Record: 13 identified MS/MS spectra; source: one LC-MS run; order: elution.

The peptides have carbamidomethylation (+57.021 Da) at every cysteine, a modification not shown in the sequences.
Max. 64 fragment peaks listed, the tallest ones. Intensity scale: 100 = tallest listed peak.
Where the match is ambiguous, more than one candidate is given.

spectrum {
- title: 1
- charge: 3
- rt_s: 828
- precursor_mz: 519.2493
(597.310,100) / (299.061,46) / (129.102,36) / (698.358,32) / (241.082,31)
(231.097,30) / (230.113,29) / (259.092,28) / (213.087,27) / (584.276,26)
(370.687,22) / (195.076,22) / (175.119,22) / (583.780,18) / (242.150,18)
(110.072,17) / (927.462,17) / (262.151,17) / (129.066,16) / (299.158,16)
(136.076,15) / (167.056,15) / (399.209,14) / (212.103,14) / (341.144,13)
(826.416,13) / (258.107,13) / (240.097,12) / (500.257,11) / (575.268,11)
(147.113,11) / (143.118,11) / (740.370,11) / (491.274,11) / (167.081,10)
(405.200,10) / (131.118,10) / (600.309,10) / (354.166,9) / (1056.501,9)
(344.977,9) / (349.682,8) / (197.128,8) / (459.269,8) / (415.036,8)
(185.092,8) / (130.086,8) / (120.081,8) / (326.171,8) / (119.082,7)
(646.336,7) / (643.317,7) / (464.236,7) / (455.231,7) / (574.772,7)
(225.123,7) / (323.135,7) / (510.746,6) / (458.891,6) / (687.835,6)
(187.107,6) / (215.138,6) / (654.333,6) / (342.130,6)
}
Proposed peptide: EEIQETQTPTHSR
Assignment confidence: 99%
Alternative assignments: -
Mods: none | Precursor error: -0.9 ppm
Matched peaks: 110.072 imm(H), 175.119 y1, 212.103 int(TQ-18), 230.113 int(TQ), 231.097 a2, 240.097 int(QE-18), 241.082 b2-18, 242.150 int(IQ), 258.107 int(QE), 259.092 b2, 262.151 y2, 299.158 y5^2+, 349.682 y6^2+, 354.166 b3-18, 399.209 y3, 405.200 y7-17^2+, 455.231 y8-18^2+, 464.236 y8^2+, 500.257 y4, 583.780 y10-18^2+, 584.276 y10-17^2+, 597.310 y5, 698.358 y6, 826.416 y7, 927.462 y8

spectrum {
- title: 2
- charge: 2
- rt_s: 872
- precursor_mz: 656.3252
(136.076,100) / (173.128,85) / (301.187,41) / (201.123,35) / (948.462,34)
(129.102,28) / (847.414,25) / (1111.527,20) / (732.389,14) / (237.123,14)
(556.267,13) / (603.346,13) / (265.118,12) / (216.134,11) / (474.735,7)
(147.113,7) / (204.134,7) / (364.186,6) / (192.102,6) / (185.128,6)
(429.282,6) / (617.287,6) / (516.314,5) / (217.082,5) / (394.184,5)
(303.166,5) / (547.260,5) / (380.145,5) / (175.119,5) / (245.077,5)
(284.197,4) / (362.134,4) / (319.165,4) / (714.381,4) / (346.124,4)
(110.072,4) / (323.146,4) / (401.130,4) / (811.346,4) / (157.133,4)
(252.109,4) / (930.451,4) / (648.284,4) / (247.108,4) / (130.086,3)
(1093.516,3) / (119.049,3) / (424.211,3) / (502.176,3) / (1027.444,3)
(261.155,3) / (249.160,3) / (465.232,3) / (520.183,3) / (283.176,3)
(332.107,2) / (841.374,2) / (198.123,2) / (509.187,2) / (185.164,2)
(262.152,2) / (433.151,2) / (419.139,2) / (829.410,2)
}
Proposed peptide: SLYTDESSKPGK
Assignment confidence: 99%
Alternative assignments: -
Mods: none | Precursor error: +0.3 ppm
Matched peaks: 129.102 y1-18, 130.086 y1-17, 136.076 imm(Y), 147.113 y1, 173.128 a2, 198.123 int(SK-18), 201.123 b2, 204.134 y2, 216.134 int(SK), 217.082 int(TD), 237.123 int(YT-28), 245.077 int(DE), 247.108 int(YT-18), 265.118 int(YT), 283.176 y3-18, 301.187 y3, 303.166 int(SSK), 332.107 int(DES), 346.124 int(TDE), 362.134 int(YTD-18), 364.186 b3, 380.145 int(YTD), 419.139 int(DESS), 424.211 y8^2+, 429.282 y4, 465.232 b4, 474.735 y9^2+, 509.187 int(YTDE), 516.314 y5, 547.260 y10-18^2+, 556.267 y10^2+, 603.346 y6, 714.381 y7-18, 732.389 y7, 829.410 y8-18, 847.414 y8, 930.451 y9-18, 948.462 y9, 1093.516 y10-18, 1111.527 y10

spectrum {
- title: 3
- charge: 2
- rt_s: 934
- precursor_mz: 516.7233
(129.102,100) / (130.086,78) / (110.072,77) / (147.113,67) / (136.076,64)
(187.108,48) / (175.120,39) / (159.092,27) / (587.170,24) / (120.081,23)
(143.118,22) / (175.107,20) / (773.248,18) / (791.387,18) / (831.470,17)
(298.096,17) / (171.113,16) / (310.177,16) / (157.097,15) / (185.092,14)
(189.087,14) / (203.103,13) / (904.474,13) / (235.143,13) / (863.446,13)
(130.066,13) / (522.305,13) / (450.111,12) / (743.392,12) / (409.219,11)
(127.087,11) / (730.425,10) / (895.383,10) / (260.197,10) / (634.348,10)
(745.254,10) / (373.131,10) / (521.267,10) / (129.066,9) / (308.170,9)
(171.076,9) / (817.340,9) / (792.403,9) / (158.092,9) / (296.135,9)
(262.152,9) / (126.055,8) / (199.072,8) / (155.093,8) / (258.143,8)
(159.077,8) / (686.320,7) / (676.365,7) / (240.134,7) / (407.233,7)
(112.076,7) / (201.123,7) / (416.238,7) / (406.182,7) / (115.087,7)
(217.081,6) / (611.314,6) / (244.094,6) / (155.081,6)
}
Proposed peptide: HCCEWIK
Assignment confidence: 98%
Alternative assignments: -
Mods: only the fixed ones | Precursor error: +0.3 ppm
Matched peaks: 110.072 imm(H), 129.102 y1-18, 130.086 y1-17, 147.113 y1, 159.092 imm(W), 260.197 y2, 298.096 b2, 450.111 int(CCE), 587.170 b4, 745.254 a5, 773.248 b5, 895.383 y6

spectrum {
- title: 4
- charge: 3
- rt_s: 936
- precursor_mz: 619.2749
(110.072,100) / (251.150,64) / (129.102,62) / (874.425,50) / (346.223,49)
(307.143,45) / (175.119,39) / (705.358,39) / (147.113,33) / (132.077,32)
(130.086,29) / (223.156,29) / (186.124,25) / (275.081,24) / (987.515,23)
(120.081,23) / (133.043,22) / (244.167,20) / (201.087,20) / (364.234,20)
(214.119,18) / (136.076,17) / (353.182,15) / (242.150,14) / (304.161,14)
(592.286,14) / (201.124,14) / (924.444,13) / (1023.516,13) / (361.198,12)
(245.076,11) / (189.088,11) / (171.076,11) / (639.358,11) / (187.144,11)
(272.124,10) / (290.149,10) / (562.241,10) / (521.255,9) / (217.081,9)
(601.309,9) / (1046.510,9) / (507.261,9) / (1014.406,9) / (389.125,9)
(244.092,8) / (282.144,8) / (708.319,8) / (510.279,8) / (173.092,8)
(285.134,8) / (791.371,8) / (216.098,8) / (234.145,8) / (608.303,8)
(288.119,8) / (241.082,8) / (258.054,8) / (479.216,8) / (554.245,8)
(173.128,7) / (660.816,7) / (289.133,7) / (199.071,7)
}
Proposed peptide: NCNFHHGFHPTTVCK
Assignment confidence: 99%
Alternative assignments: -
Mods: only the fixed ones | Precursor error: -0.7 ppm
Matched peaks: 110.072 imm(H), 120.081 imm(F), 129.102 y1-18, 130.086 y1-17, 133.043 imm(C(cam)), 147.113 y1, 258.054 b2-17, 275.081 b2, 289.133 y2-18, 307.143 y2, 353.182 y6^2+, 389.125 b3, 479.216 int(FHHG), 507.261 y4, 592.286 y10^2+, 608.303 y5, 660.816 y11^2+, 705.358 y6, 791.371 y13^2+, 1014.406 b8, 1046.510 y9
Probable second peptide in the scan: HLIPAANTGESK, 2+, precursor 619.33. Ions: 234.145 y2, 251.150 b2, 364.234 b3, 521.255 y5, 874.425 y9, 987.515 y10

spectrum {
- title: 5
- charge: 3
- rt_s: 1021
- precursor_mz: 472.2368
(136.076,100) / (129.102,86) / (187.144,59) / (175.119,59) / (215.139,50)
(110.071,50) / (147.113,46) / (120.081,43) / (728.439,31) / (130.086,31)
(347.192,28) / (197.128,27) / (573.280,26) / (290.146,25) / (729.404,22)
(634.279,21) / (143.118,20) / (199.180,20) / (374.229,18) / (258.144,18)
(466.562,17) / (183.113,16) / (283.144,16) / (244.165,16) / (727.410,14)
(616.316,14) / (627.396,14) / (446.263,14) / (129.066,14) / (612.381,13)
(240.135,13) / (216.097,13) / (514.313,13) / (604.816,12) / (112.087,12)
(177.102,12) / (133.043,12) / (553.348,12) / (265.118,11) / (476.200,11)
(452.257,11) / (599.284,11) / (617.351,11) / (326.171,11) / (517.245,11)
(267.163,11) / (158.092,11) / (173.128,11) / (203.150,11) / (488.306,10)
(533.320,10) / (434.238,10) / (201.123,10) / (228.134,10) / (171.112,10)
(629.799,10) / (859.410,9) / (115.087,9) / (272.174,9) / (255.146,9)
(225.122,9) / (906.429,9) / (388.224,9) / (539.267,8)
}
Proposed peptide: RENRPYYFNR
Assignment confidence: 90%
Alternative assignments: -
Mods: none | Precursor error: -1.1 ppm
Matched peaks: 112.087 imm(R-17), 120.081 imm(F), 136.076 imm(Y), 158.092 y1-17, 175.119 y1, 466.562 precursor-17^3+, 539.267 b4-17, 599.284 y4, 629.799 y9^2+, 859.410 y6

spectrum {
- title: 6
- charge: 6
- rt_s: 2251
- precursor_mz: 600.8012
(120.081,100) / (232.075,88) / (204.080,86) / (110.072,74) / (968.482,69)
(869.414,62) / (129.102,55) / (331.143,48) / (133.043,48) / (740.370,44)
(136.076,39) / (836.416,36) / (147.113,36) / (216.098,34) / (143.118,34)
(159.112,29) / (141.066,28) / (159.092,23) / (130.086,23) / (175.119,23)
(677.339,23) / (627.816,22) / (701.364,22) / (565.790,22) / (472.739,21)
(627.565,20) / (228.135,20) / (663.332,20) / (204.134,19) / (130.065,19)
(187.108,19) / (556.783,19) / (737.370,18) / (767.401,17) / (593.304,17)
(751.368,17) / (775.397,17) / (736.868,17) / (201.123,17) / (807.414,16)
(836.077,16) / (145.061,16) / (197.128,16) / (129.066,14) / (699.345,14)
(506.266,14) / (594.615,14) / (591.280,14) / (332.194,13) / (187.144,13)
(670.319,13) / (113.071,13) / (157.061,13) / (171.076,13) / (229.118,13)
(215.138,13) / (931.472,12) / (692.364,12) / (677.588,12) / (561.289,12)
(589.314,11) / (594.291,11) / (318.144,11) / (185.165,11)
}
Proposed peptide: RPTVESHHVSITGM[Oxidation]QDCVQLNQYTLKDEIGK
Assignment confidence: 90%
Alternative assignments: -
Mods: oxidation on M14 | Precursor error: +3.5 ppm
Matched peaks: 110.072 imm(H), 129.102 y1-18, 130.086 y1-17, 133.043 imm(C(cam)), 136.076 imm(Y), 147.113 y1, 159.112 y3^2+, 187.108 y2-17, 204.134 y2, 472.739 b8^2+, 556.783 b10-18^2+, 561.289 y5, 565.790 b10^2+, 589.314 y10-17^2+, 692.364 b13-18^2+, 701.364 b13^2+, 807.414 b7

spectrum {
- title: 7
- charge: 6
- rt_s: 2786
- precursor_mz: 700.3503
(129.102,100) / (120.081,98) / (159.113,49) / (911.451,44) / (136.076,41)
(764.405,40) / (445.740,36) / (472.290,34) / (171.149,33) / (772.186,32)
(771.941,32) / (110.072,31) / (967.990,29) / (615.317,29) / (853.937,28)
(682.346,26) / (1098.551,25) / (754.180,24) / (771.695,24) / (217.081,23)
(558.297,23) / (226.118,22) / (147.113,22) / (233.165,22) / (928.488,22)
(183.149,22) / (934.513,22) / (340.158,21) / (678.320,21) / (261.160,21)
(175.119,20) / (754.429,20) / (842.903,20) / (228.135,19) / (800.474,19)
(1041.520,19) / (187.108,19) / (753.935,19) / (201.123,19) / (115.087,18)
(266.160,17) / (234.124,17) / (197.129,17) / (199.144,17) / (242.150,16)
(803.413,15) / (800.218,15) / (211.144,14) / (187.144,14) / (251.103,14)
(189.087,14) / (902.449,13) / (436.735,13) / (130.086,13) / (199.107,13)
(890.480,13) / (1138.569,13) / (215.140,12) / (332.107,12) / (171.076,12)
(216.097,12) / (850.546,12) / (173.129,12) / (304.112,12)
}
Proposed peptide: HKPELSPTPQNVQTDDTLNFLDTCDLHTEHIKPSLR
Assignment confidence: 90%
Alternative assignments: -
Mods: only the fixed ones | Precursor error: -0.4 ppm
Matched peaks: 110.072 imm(H), 120.081 imm(F), 175.119 y1, 228.135 y4-17^2+, 266.160 b2, 332.107 int(TDD), 436.735 b8-18^2+, 445.740 b8^2+, 472.290 y4, 558.297 b10^2+, 615.317 b11^2+, 803.413 y13^2+, 853.937 y14^2+, 890.480 b8, 902.449 y15-18^2+, 911.451 y15^2+, 967.990 y16^2+, 1041.520 y17^2+, 1098.551 y18^2+

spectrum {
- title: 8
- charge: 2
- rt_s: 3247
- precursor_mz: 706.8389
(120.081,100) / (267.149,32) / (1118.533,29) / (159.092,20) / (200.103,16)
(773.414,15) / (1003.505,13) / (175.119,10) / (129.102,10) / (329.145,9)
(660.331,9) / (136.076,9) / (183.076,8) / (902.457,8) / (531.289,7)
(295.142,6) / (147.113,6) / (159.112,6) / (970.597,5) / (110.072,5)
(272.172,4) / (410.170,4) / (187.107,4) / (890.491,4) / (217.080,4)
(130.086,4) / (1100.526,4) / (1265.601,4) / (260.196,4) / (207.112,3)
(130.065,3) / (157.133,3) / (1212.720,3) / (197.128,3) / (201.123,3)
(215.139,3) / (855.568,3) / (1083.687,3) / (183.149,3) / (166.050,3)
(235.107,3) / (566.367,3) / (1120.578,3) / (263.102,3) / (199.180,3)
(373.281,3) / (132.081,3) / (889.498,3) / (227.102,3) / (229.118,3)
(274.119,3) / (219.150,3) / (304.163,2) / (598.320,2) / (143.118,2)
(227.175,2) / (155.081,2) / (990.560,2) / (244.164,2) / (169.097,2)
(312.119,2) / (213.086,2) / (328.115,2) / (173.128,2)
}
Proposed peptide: FFDTELENLER
Assignment confidence: 99%
Alternative assignments: -
Mods: none | Precursor error: +0.9 ppm
Matched peaks: 120.081 imm(F), 175.119 y1, 217.080 int(DT), 235.107 int(FD-28), 263.102 int(FD), 267.149 a2, 295.142 b2, 304.163 y2, 410.170 b3, 531.289 y4, 660.331 y5, 773.414 y6, 902.457 y7, 1003.505 y8, 1100.526 y9-18, 1118.533 y9, 1265.601 y10

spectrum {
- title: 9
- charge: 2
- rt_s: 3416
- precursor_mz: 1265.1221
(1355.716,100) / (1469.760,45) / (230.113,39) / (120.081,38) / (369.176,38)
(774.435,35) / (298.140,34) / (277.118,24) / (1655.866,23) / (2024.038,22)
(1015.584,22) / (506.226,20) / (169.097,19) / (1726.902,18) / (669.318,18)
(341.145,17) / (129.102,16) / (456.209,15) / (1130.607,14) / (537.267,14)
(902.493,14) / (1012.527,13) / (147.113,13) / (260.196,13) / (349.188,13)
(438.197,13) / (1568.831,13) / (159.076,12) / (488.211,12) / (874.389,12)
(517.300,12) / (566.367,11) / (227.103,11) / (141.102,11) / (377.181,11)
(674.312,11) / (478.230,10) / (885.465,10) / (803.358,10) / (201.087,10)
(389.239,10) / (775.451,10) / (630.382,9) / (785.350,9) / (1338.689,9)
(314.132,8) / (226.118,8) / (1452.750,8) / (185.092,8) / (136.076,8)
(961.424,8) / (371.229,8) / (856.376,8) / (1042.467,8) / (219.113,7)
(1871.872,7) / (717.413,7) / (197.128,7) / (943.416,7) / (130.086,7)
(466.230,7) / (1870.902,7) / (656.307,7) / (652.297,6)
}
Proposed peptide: TGAFEPAEASVNPQDLQGSLQELK
Assignment confidence: 99%
Alternative assignments: -
Mods: none | Precursor error: -3.9 ppm
Matched peaks: 120.081 imm(F), 129.102 y1-18, 130.086 y1-17, 141.102 int(PA-28), 147.113 y1, 159.076 b2, 169.097 int(PA), 201.087 int(AE), 219.113 int(AF), 226.118 int(PQ), 227.103 int(EP), 230.113 b3, 260.196 y2, 277.118 int(FE), 298.140 int(EPA), 341.145 int(PQD), 349.188 a4, 369.176 int(PAEA), 371.229 y3-18, 377.181 b4, 389.239 y3, 456.209 int(PAEAS), 478.230 a5, 488.211 b5-18, 506.226 b5, 517.300 y4, 630.382 y5, 656.307 b7-18, 674.312 b7, 717.413 y6, 774.435 y7, 785.350 b8-18, 803.358 b8, 856.376 b9-18, 874.389 b9, 885.465 y8-17, 902.493 y8, 943.416 b10-18, 961.424 b10, 1012.527 y19^2+, 1015.584 y9, 1130.607 y10, 1338.689 y12-17, 1355.716 y12, 1452.750 y13-17, 1469.760 y13, 1568.831 y14, 1655.866 y15, 1726.902 y16, 2024.038 y19

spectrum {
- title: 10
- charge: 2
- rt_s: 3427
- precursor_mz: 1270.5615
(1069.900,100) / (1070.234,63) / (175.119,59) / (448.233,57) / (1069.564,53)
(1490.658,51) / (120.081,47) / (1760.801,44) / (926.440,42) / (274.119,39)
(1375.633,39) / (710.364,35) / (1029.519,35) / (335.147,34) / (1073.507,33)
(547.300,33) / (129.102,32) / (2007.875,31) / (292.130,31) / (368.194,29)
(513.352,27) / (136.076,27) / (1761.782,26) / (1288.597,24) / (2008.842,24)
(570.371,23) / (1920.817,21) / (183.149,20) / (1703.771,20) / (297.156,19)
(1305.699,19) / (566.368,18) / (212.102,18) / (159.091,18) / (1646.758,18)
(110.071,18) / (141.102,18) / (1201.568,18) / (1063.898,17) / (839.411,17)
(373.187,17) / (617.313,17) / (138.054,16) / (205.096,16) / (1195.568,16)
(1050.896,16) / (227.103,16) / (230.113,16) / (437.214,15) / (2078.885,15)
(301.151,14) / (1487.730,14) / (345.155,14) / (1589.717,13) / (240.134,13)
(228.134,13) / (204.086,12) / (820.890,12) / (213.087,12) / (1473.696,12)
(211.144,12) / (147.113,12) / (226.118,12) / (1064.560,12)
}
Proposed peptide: GFSVAASCGGGVDSSQFSEYVLCR
Assignment confidence: 99%
Alternative assignments: -
Mods: only the fixed ones | Precursor error: -0.9 ppm
Matched peaks: 120.081 imm(F), 136.076 imm(Y), 175.119 y1, 205.096 b2, 212.102 int(AAS-18), 230.113 int(AAS), 274.119 b3-18, 292.130 b3, 335.147 y2, 373.187 b4-18, 448.233 y3, 547.300 y4, 710.364 y5, 839.411 y6, 926.440 y7, 1073.507 y8, 1201.568 y9, 1288.597 y10, 1375.633 y11, 1490.658 y12, 1589.717 y13, 1646.758 y14, 1703.771 y15, 1760.801 y16, 1920.817 y17, 2007.875 y18, 2078.885 y19

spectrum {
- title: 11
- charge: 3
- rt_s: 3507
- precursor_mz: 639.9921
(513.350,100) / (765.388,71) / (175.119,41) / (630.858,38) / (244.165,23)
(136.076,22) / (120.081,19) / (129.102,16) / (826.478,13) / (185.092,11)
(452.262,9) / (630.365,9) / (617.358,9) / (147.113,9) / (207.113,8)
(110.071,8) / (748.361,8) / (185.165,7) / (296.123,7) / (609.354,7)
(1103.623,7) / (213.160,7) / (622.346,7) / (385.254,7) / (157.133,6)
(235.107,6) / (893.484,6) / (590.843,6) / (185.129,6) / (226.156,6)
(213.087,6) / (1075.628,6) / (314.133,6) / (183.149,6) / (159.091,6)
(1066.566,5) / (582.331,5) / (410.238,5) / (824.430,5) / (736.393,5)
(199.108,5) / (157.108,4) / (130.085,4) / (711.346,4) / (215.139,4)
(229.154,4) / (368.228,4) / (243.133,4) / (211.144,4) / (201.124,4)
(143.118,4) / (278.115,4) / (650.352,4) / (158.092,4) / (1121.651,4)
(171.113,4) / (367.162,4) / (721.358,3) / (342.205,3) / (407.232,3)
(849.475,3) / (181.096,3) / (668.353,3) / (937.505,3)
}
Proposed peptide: DPTAYALAEHLSELYPK
Assignment confidence: 99%
Alternative assignments: -
Mods: none | Precursor error: +1.3 ppm
Matched peaks: 110.071 imm(H), 129.102 y1-18, 130.085 y1-17, 136.076 imm(Y), 147.113 y1, 185.092 a2, 213.087 b2, 226.156 y2-18, 244.165 y2, 296.123 b3-18, 314.133 b3, 367.162 b4-18, 407.232 y3, 650.352 y11^2+, 736.393 y6, 849.475 y7

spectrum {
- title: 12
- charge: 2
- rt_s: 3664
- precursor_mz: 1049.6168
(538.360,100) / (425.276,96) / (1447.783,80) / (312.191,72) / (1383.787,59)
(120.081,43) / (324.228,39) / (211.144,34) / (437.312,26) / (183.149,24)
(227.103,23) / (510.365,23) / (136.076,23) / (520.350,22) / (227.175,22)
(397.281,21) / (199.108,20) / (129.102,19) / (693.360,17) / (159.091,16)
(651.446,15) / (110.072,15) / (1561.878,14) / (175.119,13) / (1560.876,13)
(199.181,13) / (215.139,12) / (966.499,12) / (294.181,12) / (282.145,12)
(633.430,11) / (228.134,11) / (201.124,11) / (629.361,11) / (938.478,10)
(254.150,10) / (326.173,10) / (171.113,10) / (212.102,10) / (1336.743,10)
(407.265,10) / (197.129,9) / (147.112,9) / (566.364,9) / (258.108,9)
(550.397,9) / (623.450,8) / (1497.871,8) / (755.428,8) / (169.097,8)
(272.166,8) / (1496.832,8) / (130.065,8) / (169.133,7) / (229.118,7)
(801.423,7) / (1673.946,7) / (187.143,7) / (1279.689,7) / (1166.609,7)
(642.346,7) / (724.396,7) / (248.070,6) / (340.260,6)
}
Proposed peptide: TPIIIIPAATTSLITM[Oxidation]LNAK
Assignment confidence: 90%
Alternative assignments: -
Mods: oxidation on M16 | Precursor error: +3.4 ppm
Matched peaks: 129.102 y1-18, 147.112 y1, 169.097 int(PA), 171.113 a2, 183.149 int(PI-28), 187.143 int(IT-28), 197.129 int(IT-18), 199.108 b2, 199.181 int(II-28), 201.124 y2-17, 211.144 int(PI), 215.139 int(IT), 227.175 int(II), 228.134 int(LN), 294.181 b3-18, 312.191 b3, 324.228 int(PII), 340.260 int(III), 397.281 a4, 407.265 b4-18, 425.276 b4, 437.312 int(PIII), 510.365 a5, 520.350 b5-18, 538.360 b5, 550.397 int(PIIII), 623.450 a6, 629.361 y6-64, 633.430 b6-18, 651.446 b6, 693.360 y6, 724.396 y14^2+, 1279.689 y12, 1383.787 y14-64, 1447.783 y14, 1560.876 y15, 1561.878 y15 isotope, 1673.946 y16

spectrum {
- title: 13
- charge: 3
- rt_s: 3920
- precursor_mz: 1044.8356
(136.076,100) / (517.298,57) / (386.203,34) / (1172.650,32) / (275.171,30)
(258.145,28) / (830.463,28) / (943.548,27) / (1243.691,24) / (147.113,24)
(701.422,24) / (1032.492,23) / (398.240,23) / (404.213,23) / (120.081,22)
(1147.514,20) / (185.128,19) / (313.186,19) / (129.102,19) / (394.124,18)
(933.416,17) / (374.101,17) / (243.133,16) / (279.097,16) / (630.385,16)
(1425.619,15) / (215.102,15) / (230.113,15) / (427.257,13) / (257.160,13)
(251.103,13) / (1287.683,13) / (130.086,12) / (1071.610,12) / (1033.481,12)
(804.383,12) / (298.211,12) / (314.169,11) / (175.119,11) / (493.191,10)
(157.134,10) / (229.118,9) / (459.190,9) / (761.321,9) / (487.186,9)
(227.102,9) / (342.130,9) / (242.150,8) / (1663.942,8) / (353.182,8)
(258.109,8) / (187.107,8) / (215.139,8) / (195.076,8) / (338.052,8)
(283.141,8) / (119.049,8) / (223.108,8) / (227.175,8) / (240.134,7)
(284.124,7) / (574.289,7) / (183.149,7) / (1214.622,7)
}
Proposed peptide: ALLEM[Oxidation]TEEVDYDVDSYATQLEAILEQK
Assignment confidence: 99%
Alternative assignments: -
Mods: oxidation on M5 | Precursor error: +3.4 ppm
Matched peaks: 129.102 y1-18, 130.086 y1-17, 136.076 imm(Y), 147.113 y1, 157.134 a2, 185.128 b2, 187.107 int(VD-28), 215.102 int(VD), 215.139 int(LE-28), 223.108 int(SY-28), 227.175 int(LL), 229.118 int(EV), 230.113 int(TQ), 242.150 int(QL), 243.133 int(LE), 251.103 int(SY), 257.160 y2-18, 258.109 int(EQ), 258.145 y2-17, 275.171 y2, 279.097 int(DY), 298.211 b3, 314.169 int(LEA), 386.203 y3-18, 394.124 int(DYD), 404.213 y3, 427.257 b4, 493.191 int(VDYD), 517.298 y4, 574.289 b5, 630.385 y5, 701.422 y6, 804.383 b7, 830.463 y7, 933.416 b8, 943.548 y8, 1032.492 b9, 1071.610 y9, 1147.514 b10, 1172.650 y10, 1243.691 y11, 1425.619 b12

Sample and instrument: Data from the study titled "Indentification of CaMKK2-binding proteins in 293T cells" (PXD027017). The origin of the sample is Homo sapiens. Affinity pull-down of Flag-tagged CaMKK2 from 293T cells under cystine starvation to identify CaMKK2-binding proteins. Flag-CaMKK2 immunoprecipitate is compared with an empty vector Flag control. Sample conditions: strain: HEK293T; material: cells; genotype: overexpression of Flag-CaMKK2; treatment: pull-down with bait Flag-CaMKK2; extract: anti-Flag immunoprecipitate. Digestion enzyme: trypsin. The measurements used Q Exactive as the mass spectrometer and HCD for fragmentation.